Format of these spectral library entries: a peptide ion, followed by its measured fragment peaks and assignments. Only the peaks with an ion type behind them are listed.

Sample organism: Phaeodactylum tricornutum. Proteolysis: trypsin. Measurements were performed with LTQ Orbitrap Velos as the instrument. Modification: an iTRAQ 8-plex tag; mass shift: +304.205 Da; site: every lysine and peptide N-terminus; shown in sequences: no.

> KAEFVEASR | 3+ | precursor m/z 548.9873
158.092 166 y1-NH3
175.118 783 y1
245.123 201 y2-NH3
262.151 109 y2
305.208 332 whole tag
333.188 441 y3
369.257 956 b1++
404.775 382 b2++
462.229 312 y4
469.294 741 b3++
542.830 446 b4++
542.983 154 precursor-H2O+++
561.298 203 y5
592.363 261 b5++
656.886 486 b6++
692.400 225 b7++
708.360 460 y6
819.389 125 y7-H2O
837.404 325 y7
908.443 999 y8
Probability: 0.99

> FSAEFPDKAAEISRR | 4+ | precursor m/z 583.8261
102.054 125 imm. E
175.118 398 y1
305.208 340 whole tag
412.253 481 y8+++
452.281 208 b1
482.947 459 y10+++
521.299 105 b2-H2O
531.970 696 y11+++
579.329 164 precursor-H2O++++
579.583 175 precursor-H2O++++ isotope
609.372 90 y8-NH3++
610.349 309 b3
617.873 196 y8++
627.677 377 y14+++
645.380 113 int PDK
715.396 292 y10-NH3++
720.055 130 b14+++
723.916 997 y10++
731.404 149 y6
739.387 999 b4
797.443 199 y11++
861.986 139 y12++
886.449 136 b5
940.994 100 y14++
1098.533 143 b7
Probability: 0.99

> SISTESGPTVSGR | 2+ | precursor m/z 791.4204
112.087 246 imm. R-NH3
158.092 323 y1-NH3
175.119 772 y1
232.140 165 y2
238.117 155 int GPT-H2O
256.129 126 int GPT
319.172 344 y3
392.240 999 b1
418.243 117 y4
477.330 198 a2
505.321 130 b2
599.317 145 y6-NH3
616.341 192 y6
673.358 278 y7
760.392 838 y8
822.435 160 b5
889.444 295 y9
909.498 135 b6
966.500 195 b7
990.481 307 y10
1077.513 764 y11
1190.593 381 y12
Probability: 0.99